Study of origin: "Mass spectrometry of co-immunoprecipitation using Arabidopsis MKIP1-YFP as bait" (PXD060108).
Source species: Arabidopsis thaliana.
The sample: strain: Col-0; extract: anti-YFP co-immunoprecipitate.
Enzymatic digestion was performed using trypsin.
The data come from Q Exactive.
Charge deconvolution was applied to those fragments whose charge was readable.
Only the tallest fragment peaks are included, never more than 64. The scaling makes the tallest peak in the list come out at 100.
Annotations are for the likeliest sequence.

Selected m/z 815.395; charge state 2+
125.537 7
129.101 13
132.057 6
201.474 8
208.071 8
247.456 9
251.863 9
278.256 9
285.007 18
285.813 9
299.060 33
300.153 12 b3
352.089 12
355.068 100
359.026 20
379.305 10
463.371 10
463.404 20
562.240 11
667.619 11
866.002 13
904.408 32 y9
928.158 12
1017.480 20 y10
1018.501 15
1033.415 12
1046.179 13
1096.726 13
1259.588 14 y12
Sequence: IDAANQLGSLAGDNDR (90%)
Mods: none
Molecular formula: C65H108N22O27